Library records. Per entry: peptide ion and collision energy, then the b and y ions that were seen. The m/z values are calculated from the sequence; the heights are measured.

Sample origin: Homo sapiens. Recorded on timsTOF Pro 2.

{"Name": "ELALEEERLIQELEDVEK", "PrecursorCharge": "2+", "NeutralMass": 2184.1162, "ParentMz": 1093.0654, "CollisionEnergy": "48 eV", "ions": [[314.171,65,"b(3)+"],[375.224,100,"y(3)+"],[490.251,85,"y(4)+"],[619.293,50,"y(5)+"],[685.340,24,"b(6)+"],[1196.652,74,"b(10)+"],[1215.647,57,"y(10)+"],[1453.753,22,"b(12)+"]]}

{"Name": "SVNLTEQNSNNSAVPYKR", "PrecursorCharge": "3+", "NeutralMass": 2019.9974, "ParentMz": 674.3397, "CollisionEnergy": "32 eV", "ions": [[301.151,68,"b(3)+"],[466.277,24,"y(3)+"],[515.282,100,"b(5)+"],[563.330,89,"y(4)+"],[662.398,57,"y(5)+"],[733.436,27,"y(6)+"],[753.868,74,"y(13)++"],[804.392,80,"y(14)++"],[820.468,26,"y(7)+"],[917.956,29,"y(16)++"],[1135.585,11,"y(10)+"],[1249.628,14,"y(11)+"]]}

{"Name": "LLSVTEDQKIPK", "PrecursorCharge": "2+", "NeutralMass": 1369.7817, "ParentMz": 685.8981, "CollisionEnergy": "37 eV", "ions": [[244.166,37,"y(2)+"],[314.207,15,"b(3)+"],[357.250,75,"y(3)+"],[413.276,40,"b(4)+"],[485.345,35,"y(4)+"],[613.403,81,"y(5)+"],[643.366,19,"b(6)+"],[728.430,19,"y(6)+"],[857.473,38,"y(7)+"],[958.520,18,"y(8)+"],[1057.589,16,"y(9)+"],[1127.631,100,"b(10)+"],[1144.621,85,"y(10)+"],[1257.705,32,"y(11)+"]]}

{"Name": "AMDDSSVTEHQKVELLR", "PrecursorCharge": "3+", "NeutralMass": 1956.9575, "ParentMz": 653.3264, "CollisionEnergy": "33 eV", "ions": [[433.139,23,"b(4)+"],[511.809,27,"y(8)++"],[530.330,27,"y(4)+"],[626.854,94,"y(10)++"],[629.398,48,"y(5)+"],[676.388,50,"y(11)++"],[719.904,10,"y(12)++"],[757.493,20,"y(6)+"],[763.420,61,"y(13)++"],[820.934,93,"y(14)++"],[878.447,100,"y(15)++"],[885.552,10,"y(7)+"],[892.430,37,"b(16)++"],[943.967,40,"y(16)++"],[1022.611,43,"y(8)+"],[1151.653,31,"y(9)+"],[1252.701,10,"y(10)+"],[1351.769,35,"y(11)+"]]}

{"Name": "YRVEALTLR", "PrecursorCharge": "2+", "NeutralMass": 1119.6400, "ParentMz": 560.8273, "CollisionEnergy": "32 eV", "ions": [[320.172,75,"b(2)+"],[389.251,61,"y(3)+"],[502.335,14,"y(4)+"],[548.283,29,"b(4)+"],[573.372,30,"y(5)+"],[619.320,61,"b(5)+"],[702.414,100,"y(6)+"],[732.404,37,"b(6)+"],[801.483,88,"y(7)+"],[833.452,25,"b(7)+"],[946.536,26,"b(8)+"]]}

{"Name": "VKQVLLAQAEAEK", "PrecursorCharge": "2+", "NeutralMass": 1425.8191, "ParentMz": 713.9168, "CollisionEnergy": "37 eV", "ions": [[276.155,63,"y(2)+"],[347.193,34,"y(3)+"],[356.229,29,"b(3)+"],[455.298,41,"b(4)+"],[476.235,60,"y(4)+"],[547.272,100,"y(5)+"],[568.382,37,"b(5)+"],[681.466,31,"b(6)+"],[746.368,19,"y(7)+"],[859.452,40,"y(8)+"],[951.599,60,"b(9)+"],[972.536,56,"y(9)+"],[1071.604,66,"y(10)+"],[1199.663,53,"y(11)+"]]}

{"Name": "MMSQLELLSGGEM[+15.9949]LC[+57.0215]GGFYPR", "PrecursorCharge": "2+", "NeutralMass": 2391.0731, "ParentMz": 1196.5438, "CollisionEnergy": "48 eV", "ions": [[272.172,17,"y(2)+"],[435.235,68,"y(3)+"],[591.263,34,"b(5)+"],[639.325,21,"y(5)+"],[696.346,83,"y(6)+"],[720.305,61,"b(6)+"],[833.390,61,"b(7)+"],[856.377,61,"y(7)+"],[946.474,100,"b(8)+"],[1033.506,76,"b(9)+"],[1116.496,34,"y(9)+"],[1245.539,56,"y(10)+"],[1276.591,21,"b(12)+"],[1302.561,15,"y(11)+"],[1359.582,15,"y(12)+"],[1423.627,32,"b(13)+"],[1446.614,42,"y(13)+"]]}